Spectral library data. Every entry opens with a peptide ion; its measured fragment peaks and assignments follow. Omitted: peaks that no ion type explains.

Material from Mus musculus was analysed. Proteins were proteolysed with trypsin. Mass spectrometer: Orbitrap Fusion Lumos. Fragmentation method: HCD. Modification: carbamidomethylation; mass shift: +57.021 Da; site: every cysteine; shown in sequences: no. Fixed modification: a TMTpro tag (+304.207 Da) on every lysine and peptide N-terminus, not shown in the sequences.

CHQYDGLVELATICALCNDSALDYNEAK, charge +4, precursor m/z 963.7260
(136.076, 0.11) Y immonium,
(229.118, 0.04) int(VE),
(232.076, 0.06) int(CA),
(274.123, 0.03) int(IC),
(275.081, 0.04) int(CN),
(305.215, 0.05) whole tag,
(345.160, 0.11) int(ICA),
(365.685, 0.12) b3^2+,
(390.108, 0.05) int(CND),
(447.216, 0.07) b4^2+,
(451.320, 0.39) y1,
(465.246, 0.08) b1,
(504.730, 0.15) b5^2+,
(522.358, 0.42) y2,
(524.729, 0.05) b6-NH3^2+,
(533.241, 0.54) b6^2+,
(589.783, 0.63) b7^2+,
(602.305, 0.12) b2,
(633.388, 0.04) y3-H2O,
(639.318, 0.42) b8^2+,
(651.401, 0.19) y3,
(703.839, 1.00) b9^2+,
(730.363, 0.08) b3,
(751.376, 0.04) b10-H2O^2+,
(760.382, 0.34) b10^2+,
(765.445, 0.20) y4,
(795.900, 0.22) b11^2+,
(837.419, 0.37) b12-H2O^2+,
(846.424, 0.09) b12^2+,
(893.428, 0.05) b4,
(893.960, 0.05) b13-H2O^2+,
(928.504, 0.12) y5,
(1008.454, 0.10) b5,
(1026.507, 0.04) y6-NH3,
(1043.534, 0.18) y6,
(1065.475, 0.05) b6,
(1150.569, 0.04) a7,
(1156.621, 0.09) y7,
(1178.555, 0.11) b7,
(1227.666, 0.03) y8,
(1277.627, 0.07) b8,
(1406.667, 0.04) b9,
(1519.749, 0.04) b10
Confidence: 90%

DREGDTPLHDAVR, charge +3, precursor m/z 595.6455
(110.071, 0.32) H immonium,
(175.119, 0.94) y1,
(299.159, 0.16) y5^2+,
(305.215, 0.24) whole tag,
(345.225, 1.00) y3,
(439.220, 0.92) b5^2+,
(460.251, 0.15) y4,
(489.745, 0.16) b6^2+,
(589.975, 0.24) precursor-NH3^3+,
(597.309, 0.28) y5,
(683.348, 0.19) y12^2+,
(720.855, 0.30) b10^2+,
(908.494, 0.67) y8
Confidence: 99%

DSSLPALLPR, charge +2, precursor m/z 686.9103
(175.119, 0.54) y1,
(255.145, 0.38) y2-NH3,
(272.172, 0.39) y2,
(305.214, 0.58) whole tag,
(420.242, 0.28) b1,
(594.308, 0.15) b3,
(666.430, 0.23) y6,
(707.389, 0.51) b4,
(875.482, 0.40) b6,
(953.578, 1.00) y9,
(988.566, 0.25) b7
Confidence: 99%